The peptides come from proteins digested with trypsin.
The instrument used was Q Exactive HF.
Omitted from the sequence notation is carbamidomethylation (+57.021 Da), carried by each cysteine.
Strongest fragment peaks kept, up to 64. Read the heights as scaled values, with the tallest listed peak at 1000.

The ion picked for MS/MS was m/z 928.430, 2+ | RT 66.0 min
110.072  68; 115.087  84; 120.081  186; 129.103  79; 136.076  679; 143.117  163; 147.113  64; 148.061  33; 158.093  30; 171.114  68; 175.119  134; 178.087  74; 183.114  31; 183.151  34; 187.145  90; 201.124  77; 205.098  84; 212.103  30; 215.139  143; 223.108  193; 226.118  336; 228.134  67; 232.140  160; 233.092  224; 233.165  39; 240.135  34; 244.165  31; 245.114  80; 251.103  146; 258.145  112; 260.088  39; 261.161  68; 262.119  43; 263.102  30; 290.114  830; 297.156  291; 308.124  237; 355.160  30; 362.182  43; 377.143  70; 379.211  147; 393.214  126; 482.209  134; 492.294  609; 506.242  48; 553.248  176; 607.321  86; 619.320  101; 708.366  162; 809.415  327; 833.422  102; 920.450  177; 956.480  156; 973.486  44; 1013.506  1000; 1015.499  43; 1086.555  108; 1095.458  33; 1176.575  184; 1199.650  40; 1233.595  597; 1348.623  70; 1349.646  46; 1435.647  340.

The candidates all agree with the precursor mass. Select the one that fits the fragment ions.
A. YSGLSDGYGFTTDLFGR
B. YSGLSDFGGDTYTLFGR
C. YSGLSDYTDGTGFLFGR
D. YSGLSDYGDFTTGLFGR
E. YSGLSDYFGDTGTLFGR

Pick A, YSGLSDGYGFTTDLFGR.

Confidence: secure, 99%
Fragment assignments:
| m/z | ion |
|---|---|
| 175.119 | y1 |
| 232.140 | y2 |
| 379.211 | y3 |
| 492.294 | y4 |
| 607.321 | y5 |
| 708.366 | y6 |
| 809.415 | y7 |
| 956.480 | y8 |
| 1013.506 | y9 |
| 1176.575 | y10 |
| 1233.595 | y11 |
| 1348.623 | y12 |
| 1435.647 | y13 |
| 251.103 | b2 |
| 308.124 | b3 |
| 158.093 | y1-NH3 |
| 362.182 | y3-NH3 |
| 233.092 | b2-H2O |
| 290.114 | b3-H2O |
| 223.108 | a2 |
| 143.117 | int(GL-CO) |
| 171.114 | int(GL) |
| 183.114 | int(LS-H2O) |
| 201.124 | int(LS) |
| 205.098 | int(GF) |
| 233.165 | int(LF-CO) |
| 240.135 | int(SGL-H2O) |
| 258.145 | int(SGL) |
| 260.088 | int(SDG) |
| 261.161 | int(LF) |
| 120.081 | F immonium |
| 136.076 | Y immonium |